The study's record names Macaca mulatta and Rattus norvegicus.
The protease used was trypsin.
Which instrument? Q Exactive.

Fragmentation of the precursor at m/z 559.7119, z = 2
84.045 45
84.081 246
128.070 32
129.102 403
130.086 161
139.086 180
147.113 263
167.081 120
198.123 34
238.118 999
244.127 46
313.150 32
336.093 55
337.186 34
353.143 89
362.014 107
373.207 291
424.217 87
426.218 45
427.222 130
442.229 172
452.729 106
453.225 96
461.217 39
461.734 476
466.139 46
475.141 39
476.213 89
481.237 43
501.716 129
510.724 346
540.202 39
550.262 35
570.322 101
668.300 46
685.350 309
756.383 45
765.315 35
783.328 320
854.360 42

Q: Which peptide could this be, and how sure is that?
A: S[Phospho]PADKS[Phospho]PEK (prob. 99%)

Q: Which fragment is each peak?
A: Imm-E-H2O = 84.045; Imm-K-NH3 = 84.081; y1-H2O = 129.102; y1-NH3 = 130.086; y1 = 147.113; b2-H3PO4 = 167.081; b3-H3PO4 = 238.118; internal DK = 244.127; b3 = 336.093; b4-H3PO4 = 353.143; y3 = 373.207; y8-H3PO4++ = 427.222; y4-H3PO4 = 442.229; y8++ = 476.213; b5-H3PO4 = 481.237; precursor-H3PO4++ = 510.724; y4 = 540.202; y5-H3PO4 = 570.322; y5 = 668.300; y6-H3PO4 = 685.350; y7-H3PO4 = 756.383; y6-H2O = 765.315; y6 = 783.328; y7 = 854.360